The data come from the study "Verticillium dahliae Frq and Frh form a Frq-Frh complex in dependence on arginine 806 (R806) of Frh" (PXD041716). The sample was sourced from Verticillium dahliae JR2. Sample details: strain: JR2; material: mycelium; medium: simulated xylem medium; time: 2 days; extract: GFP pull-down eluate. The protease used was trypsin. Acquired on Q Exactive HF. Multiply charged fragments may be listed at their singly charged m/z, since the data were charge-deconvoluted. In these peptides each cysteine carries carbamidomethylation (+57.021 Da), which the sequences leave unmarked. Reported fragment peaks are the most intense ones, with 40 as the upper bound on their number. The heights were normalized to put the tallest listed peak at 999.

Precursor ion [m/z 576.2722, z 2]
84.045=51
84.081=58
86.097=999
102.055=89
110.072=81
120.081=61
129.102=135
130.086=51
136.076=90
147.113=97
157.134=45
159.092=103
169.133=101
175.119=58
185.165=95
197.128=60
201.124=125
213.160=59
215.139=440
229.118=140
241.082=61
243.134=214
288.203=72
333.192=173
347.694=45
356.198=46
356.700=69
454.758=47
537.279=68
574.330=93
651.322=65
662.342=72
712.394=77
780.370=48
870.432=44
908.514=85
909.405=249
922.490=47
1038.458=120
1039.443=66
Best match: IEEENGFWK
Reliability: 0.99
Modifications: none; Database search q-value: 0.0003; Source protein: Gfo/Idh/MocA-like oxidoreductase N-terminal domain-containing protein (BJF96_g6071, A0A2J8C1F0); Protein positions: 407-415; Order taken from the database: G6-F7
Annotation: E-H2O immonium (84.045), K-NH3 immonium (84.081), L/I immonium (86.097), E immonium (102.055), F immonium (120.081), y1-H2O (129.102), y1-NH3 (130.086), y1 (147.113), W immonium (159.092), a2 (215.139), b2 (243.134), y2 (333.192), y4 (537.279), y5 (651.322), y6 (780.370), y7 (909.405), y8 (1038.458)